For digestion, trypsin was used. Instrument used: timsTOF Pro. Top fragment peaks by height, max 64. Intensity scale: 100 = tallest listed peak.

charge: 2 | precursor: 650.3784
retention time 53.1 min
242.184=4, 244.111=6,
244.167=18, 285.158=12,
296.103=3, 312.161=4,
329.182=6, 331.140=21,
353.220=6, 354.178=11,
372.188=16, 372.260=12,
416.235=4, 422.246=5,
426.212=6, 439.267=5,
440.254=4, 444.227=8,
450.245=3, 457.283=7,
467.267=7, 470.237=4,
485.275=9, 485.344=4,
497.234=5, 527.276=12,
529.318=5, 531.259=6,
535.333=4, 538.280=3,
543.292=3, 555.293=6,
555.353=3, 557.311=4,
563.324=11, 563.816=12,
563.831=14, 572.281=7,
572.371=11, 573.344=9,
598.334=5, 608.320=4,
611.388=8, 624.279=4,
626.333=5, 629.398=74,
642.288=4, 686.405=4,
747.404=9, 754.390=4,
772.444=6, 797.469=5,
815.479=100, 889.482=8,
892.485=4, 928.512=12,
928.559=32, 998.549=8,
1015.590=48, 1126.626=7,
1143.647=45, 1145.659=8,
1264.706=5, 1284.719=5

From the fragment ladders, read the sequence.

With a charge of 2+, the precursor at m/z 650.3784 amounts to 1298.742 Da as a neutral molecule.

The y series goes from the C-terminus, and its starting value is water plus a proton (19.018):
y2 244.167: +225.149 = a gap, perhaps K + P
y3 372.260: +128.093 = K
y4 485.344: +113.084 = L/I
y5 572.371: +87.027 = S
y6 629.398: +57.027 = G
y7 815.479: +186.081 = W
y8 928.559: +113.080 = L/I
y9 1015.590: +87.031 = S
y10 1143.647: +128.057 = Q
Final y -> MH+: 156.10 = a gap, perhaps R, or G + V

For the b series, read from the N-terminus and start from a proton (1.007):
b 285.158: +284.151 = a gap, perhaps Q + R
b 372.188: +87.030 = S
b 485.275: +113.087 = L/I

So far the sequence reads <gap 156.10>QSLWGSLK<gap 225.149>, with masses in place of the unread parts. Mass does not tell L from I, so L stands for either.

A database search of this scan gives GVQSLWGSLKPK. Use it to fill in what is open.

Gap 156.10 -> GV (156.090)
Gap 225.149 -> PK (225.148)
Calculated mass 1298.735 Da; observed 1298.742 Da.

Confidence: confident
Marked peaks: 815.479: y7, 629.398: y6, 1015.590: y9, 1143.647: y10, 928.559: y8, 331.140: internal WGS, 244.167: y2, 372.188: b4, 563.831: y10-H2O 2+ isotope, 563.816: y10-NH3 2+, 372.260: y3, 285.158: b3, 354.178: b4-H2O, 563.324: y10-H2O 2+, 572.371: y5, 485.275: b5, 998.549: y9-NH3, 444.227: internal SLWG, 611.388: y6-H2O, 1126.626: y10-NH3, 467.267: b5-H2O, 329.182: internal QSL, 797.469: y7-H2O, 242.184: internal LK, 485.344: y4, 555.353: y5-NH3